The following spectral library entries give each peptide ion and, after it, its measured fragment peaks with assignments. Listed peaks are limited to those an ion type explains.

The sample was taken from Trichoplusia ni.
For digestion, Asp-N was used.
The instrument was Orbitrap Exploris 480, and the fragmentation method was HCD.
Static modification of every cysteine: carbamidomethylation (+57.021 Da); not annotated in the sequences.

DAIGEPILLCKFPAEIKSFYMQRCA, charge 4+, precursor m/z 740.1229
120.081 ... 14% (Imm-F);
159.077 ... 77% (a2);
171.113 ... 14% (IG internal);
183.149 ... 63% (PI-CO internal);
187.072 ... 81% (b2);
211.144 ... 37% (PI internal);
284.125 ... 29% (GEP internal);
289.134 ... 13% (CK internal);
300.157 ... 11% (b3);
324.229 ... 31% (PIL internal);
357.179 ... 11% (b4);
595.779 ... 18% (y9++);
652.316 ... 15% (y10++);
665.288 ... 17% (y5);
800.889 ... 39% (y13++);
824.760 ... 20% (y20+++);
828.354 ... 24% (y6);
874.418 ... 19% (y14++);
874.921 ... 26% (y14++ isotope);
975.423 ... 31% (y7);
1018.482 ... 43% (y16++);
1062.452 ... 100% (y8);
1131.569 ... 15% (y18++);
1190.546 ... 20% (y9);
1236.630 ... 19% (y20++);
1600.766 ... 37% (y13)
Confidence: 99%

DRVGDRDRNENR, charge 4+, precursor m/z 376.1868
175.119 ... 18% (y1);
255.109 ... 29% (b2-NH3);
272.135 ... 29% (b2);
289.162 ... 28% (y2);
320.497 ... 47% (y7+++);
324.165 ... 11% (b8+++);
344.678 ... 22% (y5++);
347.429 ... 100% (y11++++);
347.680 ... 50% (y11++++ isotope);
371.680 ... 16% (precursor-H2O++++);
371.930 ... 50% (precursor-NH3++++);
372.180 ... 28% (precursor-NH3++++ isotope);
377.847 ... 22% (y9+++);
402.191 ... 27% (y6++);
405.197 ... 11% (b10+++);
407.695 ... 17% (b7++);
410.870 ... 62% (y10+++);
418.205 ... 13% (y3);
471.727 ... 13% (y7-NH3++);
529.242 ... 12% (y8-NH3++);
532.247 ... 13% (y4);
534.251 ... 13% (b9-NH3++);
543.252 ... 18% (b5);
557.751 ... 15% (y9-NH3++)
Confidence: 99%

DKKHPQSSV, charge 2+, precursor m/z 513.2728
147.077 ... 12% (SS-CO internal);
175.071 ... 31% (SS internal);
205.118 ... 41% (y2);
226.119 ... 87% (b2-H2O);
235.119 ... 12% (HP internal);
244.130 ... 27% (b2);
313.151 ... 18% (PQS internal);
359.188 ... 12% (b6-NH3++);
367.702 ... 14% (b6++);
372.225 ... 21% (b3);
400.183 ... 13% (PQSS internal);
402.202 ... 9% (y4-H2O);
411.218 ... 25% (b7++);
445.728 ... 17% (b8-H2O++);
454.734 ... 25% (b8++);
455.759 ... 37% (y8++);
491.272 ... 95% (b4-H2O);
499.253 ... 14% (y5-H2O);
500.236 ... 13% (y5-NH3);
504.267 ... 16% (precursor-H2O++);
509.283 ... 36% (b4);
517.263 ... 100% (y5);
636.312 ... 19% (y6-H2O);
654.322 ... 29% (y6);
716.386 ... 11% (b6-H2O);
734.397 ... 19% (b6);
782.414 ... 31% (y7);
803.415 ... 11% (b7-H2O)
Confidence: 99%